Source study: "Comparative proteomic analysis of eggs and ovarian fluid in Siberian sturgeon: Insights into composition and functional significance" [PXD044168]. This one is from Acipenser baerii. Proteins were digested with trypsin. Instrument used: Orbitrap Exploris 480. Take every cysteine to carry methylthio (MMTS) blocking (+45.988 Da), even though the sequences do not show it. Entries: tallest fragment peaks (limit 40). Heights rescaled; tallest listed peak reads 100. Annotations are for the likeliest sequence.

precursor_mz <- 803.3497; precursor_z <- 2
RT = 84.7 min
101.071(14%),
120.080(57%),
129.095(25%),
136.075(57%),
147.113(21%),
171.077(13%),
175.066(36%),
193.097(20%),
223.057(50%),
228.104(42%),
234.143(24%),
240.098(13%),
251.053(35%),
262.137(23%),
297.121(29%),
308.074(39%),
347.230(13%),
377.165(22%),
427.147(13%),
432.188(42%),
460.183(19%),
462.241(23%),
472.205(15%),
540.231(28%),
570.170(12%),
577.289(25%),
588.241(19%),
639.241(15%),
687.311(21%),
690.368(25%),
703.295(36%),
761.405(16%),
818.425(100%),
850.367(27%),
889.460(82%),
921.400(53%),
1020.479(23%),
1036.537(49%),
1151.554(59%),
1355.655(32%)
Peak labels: y1 (147.113), y2 (234.143), y3 (347.230), y5 (577.289), y6 (690.368), y7 (761.405), y8 (818.425), y9 (889.460), y10 (1036.537), y11 (1151.554), y13 (1355.655), b2 (251.053), b3 (308.074), b5 (570.170), a2 (223.057), imm(F) (120.080)
Interpretation: TCGFDFAGALDDISK (0.99)
Chemical formula: C69H104N16O24S2
Calculated monoisotopic mass: 1604.6851 Da
Mass error: -0.1 ppm
Share of listed intensity explained: 50%
Measured neutral mass: 1604.685 Da